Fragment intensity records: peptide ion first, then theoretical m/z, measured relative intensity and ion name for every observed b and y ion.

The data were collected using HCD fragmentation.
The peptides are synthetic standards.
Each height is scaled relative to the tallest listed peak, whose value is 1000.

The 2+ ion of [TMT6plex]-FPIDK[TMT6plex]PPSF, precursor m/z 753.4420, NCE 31
- 1129.646|1000 = y8
- 1059.660|110 = b5
- 1032.593|50 = y7
- 919.509|100 = y6
- 804.482|640 = y5
- 702.402|620 = b4
- 670.903|180 = b8(2+)
- 587.375|60 = b3
- 578.860|120 = b6(2+)
- 565.326|70 = y8(2+)
- 530.334|230 = b5(2+)
- 474.291|30 = b2
- 447.224|430 = y4
- 377.239|940 = b1
- 350.171|50 = y3

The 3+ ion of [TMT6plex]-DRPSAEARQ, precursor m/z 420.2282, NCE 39
- 956.500|40 = b7
- 885.463|50 = b6
- 758.379|300 = y7
- 661.326|310 = y6
- 574.294|330 = y5
- 556.804|20 = b8(2+)
- 503.257|320 = y4
- 501.298|30 = b2
- 478.754|430 = b7(2+)
- 457.744|210 = y8(2+)
- 443.235|1000 = b6(2+)
- 379.693|60 = y7(2+)
- 378.714|180 = b5(2+)
- 374.215|570 = y3
- 345.197|360 = b1
- 343.195|50 = b4(2+)
- 303.178|30 = y2
- 299.679|140 = b3(2+)
- 251.153|490 = b2(2+)
- 147.076|190 = y1

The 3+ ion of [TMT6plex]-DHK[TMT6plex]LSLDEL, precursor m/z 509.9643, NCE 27
- 698.895|860 = b8(2+)
- 634.374|1000 = b7(2+)
- 576.861|370 = b6(2+)
- 520.319|280 = b5(2+)
- 476.803|280 = b4(2+)
- 420.261|170 = b3(2+)
- 376.171|30 = y3
- 345.197|30 = b1
- 261.145|40 = y2
- 132.102|210 = y1

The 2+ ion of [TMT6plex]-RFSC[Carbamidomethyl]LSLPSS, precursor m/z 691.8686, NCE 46
- 980.518|330 = b6
- 893.486|210 = b5
- 780.402|250 = b4
- 763.365|820 = y7
- 620.372|190 = b3
- 547.305|40 = b7(2+)
- 490.763|540 = b6(2+)
- 447.247|300 = b5(2+)
- 403.219|30 = y4
- 386.271|380 = b1
- 290.135|1000 = y3
- 193.082|530 = y2
- 106.050|50 = y1

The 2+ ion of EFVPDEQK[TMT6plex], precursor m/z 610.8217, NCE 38
- 944.525|30 = y6
- 845.457|1000 = y5
- 748.404|510 = y4
- 633.377|530 = y3
- 504.334|390 = y2
- 472.766|40 = y6(2+)
- 423.232|700 = y5(2+)
- 376.276|510 = y1
- 376.187|20 = b3
- 374.706|10 = y4(2+)
- 277.118|720 = b2

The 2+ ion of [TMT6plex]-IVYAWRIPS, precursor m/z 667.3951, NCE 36
- 991.536|380 = y8
- 892.468|250 = y7
- 862.502|100 = b5
- 729.404|90 = y6
- 676.423|390 = b4
- 614.874|70 = b8(2+)
- 605.386|200 = b3
- 566.347|160 = b7(2+)
- 509.805|1000 = b6(2+)
- 472.288|40 = y4
- 442.323|240 = b2
- 343.254|460 = b1
- 316.187|30 = y3
- 203.103|410 = y2

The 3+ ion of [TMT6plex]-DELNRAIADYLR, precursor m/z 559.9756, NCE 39
- 821.452|90 = y7
- 752.404|60 = b11(2+)
- 750.414|90 = y6
- 701.367|40 = b4
- 695.862|170 = b10(2+)
- 667.365|140 = y11(2+)
- 637.330|170 = y5
- 614.330|1000 = b9(2+)
- 602.844|80 = y10(2+)
- 587.324|120 = b3
- 566.293|70 = y4
- 556.817|50 = b8(2+)
- 546.301|10 = y9(2+)
- 521.298|40 = b7(2+)
- 489.280|10 = y8(2+)
- 474.240|180 = b2
- 464.756|30 = b6(2+)
- 451.266|480 = y3
- 429.238|140 = b5(2+)
- 345.197|110 = b1
- 288.203|30 = y2
- 175.119|430 = y1

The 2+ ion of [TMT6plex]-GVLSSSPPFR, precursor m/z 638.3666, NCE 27
- 1101.614|180 = b9
- 989.541|80 = y9
- 890.473|260 = y8
- 777.389|270 = y7
- 760.440|1000 = b6
- 690.357|180 = y6
- 673.408|210 = b5
- 603.325|150 = y5
- 586.376|230 = b4
- 516.293|370 = y4
- 499.344|270 = b3
- 386.260|460 = b2
- 287.192|150 = b1
- 175.119|500 = y1

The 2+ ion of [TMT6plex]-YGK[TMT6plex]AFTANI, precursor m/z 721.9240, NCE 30
- 1197.703|20 = b7
- 1050.615|80 = y8
- 1025.618|30 = b5
- 878.550|30 = b4
- 807.513|40 = b3
- 656.377|1000 = b8(2+)
- 599.355|640 = b7(2+)
- 563.837|570 = b6(2+)
- 513.313|350 = b5(2+)
- 450.255|30 = b2
- 439.779|150 = b4(2+)
- 418.230|20 = y4
- 393.234|160 = b1
- 317.182|20 = y3
- 246.145|90 = y2